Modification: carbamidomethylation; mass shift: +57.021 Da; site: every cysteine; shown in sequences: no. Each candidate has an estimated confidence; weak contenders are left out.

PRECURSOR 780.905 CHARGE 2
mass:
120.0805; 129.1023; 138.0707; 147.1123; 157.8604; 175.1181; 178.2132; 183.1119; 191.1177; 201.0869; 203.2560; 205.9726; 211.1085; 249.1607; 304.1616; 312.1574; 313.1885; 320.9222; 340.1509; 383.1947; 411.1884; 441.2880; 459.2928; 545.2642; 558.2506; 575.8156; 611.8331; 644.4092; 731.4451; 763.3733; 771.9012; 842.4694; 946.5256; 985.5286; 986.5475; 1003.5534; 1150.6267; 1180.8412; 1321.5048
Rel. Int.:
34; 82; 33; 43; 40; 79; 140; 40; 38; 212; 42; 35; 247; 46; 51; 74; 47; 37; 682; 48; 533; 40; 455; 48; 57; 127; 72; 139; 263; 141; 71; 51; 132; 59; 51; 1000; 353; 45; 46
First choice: (pyro)-QVEAFGSQSGKPSKK - 99%
Mods: cyclisation to pyroglutamate on the N-terminus
Elemental formula: C68H109N19O23
Bond coverage: 9 of 14
Protein's organism: Trichoplusia ni
Fragment assignments: 147.1123 (y1), 459.2928 (y4), 644.4092 (y6), 731.4451 (y7), 946.5256 (y9), 1003.5534 (y10), 1150.6267 (y11), 575.8156 (y11^2), 211.1085 (b2), 340.1509 (b3), 411.1884 (b4), 558.2506 (b5), 129.1023 (y1-H2O), 441.2880 (y4-H2O), 842.4694 (y8-NH3), 183.1119 (a2), 312.1574 (a3), 383.1947 (a4), 771.9012 (p-H2O^2), 201.0869 (internal EA), 313.1885 (internal KPS), 120.0805 (immonium F)

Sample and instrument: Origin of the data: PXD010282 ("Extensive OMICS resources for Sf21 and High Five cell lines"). Organisms in this study: Spodoptera frugiperda and Trichoplusia ni. The sample: strain: High Five; material: cells; extract: tryptic peptides, high pH reversed-phase prefractionated; method: MaxQuant Andromeda peak list, HCD FTMS. Cleaved with trypsin. The peak lists were processed by MaxQuant, which moves fragments of known charge to their 1+ m/z.